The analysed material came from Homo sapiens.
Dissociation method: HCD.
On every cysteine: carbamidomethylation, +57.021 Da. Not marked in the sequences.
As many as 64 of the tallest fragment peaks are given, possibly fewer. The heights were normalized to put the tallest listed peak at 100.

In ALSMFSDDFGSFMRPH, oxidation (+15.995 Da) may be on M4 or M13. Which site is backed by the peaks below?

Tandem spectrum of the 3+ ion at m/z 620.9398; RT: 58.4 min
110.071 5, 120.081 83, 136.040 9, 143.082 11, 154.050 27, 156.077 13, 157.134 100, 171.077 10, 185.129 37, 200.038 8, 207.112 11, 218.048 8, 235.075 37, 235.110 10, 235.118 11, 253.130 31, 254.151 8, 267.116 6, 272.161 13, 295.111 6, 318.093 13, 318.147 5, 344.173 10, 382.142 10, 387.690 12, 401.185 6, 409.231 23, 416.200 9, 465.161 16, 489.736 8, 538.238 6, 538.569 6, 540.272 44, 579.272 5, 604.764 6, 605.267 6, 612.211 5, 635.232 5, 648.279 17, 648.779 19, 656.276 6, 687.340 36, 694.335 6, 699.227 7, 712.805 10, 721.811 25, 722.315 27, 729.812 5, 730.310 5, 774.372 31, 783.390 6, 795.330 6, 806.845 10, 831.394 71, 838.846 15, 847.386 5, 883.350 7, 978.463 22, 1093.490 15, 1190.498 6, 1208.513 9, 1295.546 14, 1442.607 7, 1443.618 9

Ion evidence (y4 at 540.272, y5 at 687.340 and y7 at 831.394) fits M4, not M13. It sits on M4: ALSM[Oxidation]FSDDFGSFMRPH.

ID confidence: secure
Interpreted peaks:
ion	m/z
y1	156.077
y2	253.130
y3	409.231
y4	540.272
y5	687.340
y5 2+	344.173
y6	774.372
y6 2+	387.690
y7	831.394
y7 2+	416.200
y8	978.463
y8 2+	489.736
y9	1093.490
y10	1208.513
y10 2+	604.764
y11	1295.546
y11 2+	648.279
y12	1442.607
y12 2+	721.811
y13 2+	795.330
y14 2+	838.846
b2	185.129
b3	272.161
b8	883.350
y2-H2O	235.118
y9-H2O 2+	538.238
y10-H2O	1190.498
y12-H2O 2+	712.805
y14-CH4SO 2+	806.845
b3-H2O	254.151
b4-H2O	401.185
a2	157.134
FS-CO internal	207.112
SM[Oxidation] internal	235.075
FS internal	235.110
M[Oxidation]F-CO internal	267.116
M[Oxidation]F internal	295.111
SDD internal	318.093
SM[Oxidation]F internal	382.142
FSDD internal	465.161
immonium H	110.071
immonium F	120.081
y10 2+ isotope	605.267
y11 2+ isotope	648.779
y12 2+ isotope	722.315
y12 isotope	1443.618